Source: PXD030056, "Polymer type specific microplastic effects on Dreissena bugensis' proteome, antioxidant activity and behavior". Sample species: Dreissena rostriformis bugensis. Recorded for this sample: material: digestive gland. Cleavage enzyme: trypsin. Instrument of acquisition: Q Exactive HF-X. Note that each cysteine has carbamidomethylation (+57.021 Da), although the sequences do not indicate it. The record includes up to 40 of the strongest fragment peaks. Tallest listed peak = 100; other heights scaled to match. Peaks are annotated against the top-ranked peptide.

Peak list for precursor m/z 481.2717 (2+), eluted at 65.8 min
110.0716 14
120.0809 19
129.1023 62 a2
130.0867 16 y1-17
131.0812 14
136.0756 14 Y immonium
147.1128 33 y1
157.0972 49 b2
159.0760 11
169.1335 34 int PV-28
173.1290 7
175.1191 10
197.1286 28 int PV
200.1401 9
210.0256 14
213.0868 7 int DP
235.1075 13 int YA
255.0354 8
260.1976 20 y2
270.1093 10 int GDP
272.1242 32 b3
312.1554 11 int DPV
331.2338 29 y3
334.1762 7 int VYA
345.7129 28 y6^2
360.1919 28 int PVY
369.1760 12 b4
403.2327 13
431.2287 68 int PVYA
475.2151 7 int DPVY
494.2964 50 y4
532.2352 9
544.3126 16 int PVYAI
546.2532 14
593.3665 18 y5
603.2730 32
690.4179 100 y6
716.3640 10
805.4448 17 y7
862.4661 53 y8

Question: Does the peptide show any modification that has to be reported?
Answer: Modifications to report: none.

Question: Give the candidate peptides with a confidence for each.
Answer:
- VGDPVYAIK: 0.99

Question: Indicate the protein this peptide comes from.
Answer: MOSC domain-containing protein (DPMN_096863, A0A9D4R419, Dreissena polymorpha), residues 317 to 325.

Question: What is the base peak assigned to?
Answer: m/z 690.4179 corresponds to y6, i.e. the last 6 residues (PVYAIK), charge 1+.

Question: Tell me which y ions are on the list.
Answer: y1, y2, y3, y4, y5, y6, y7 and y8.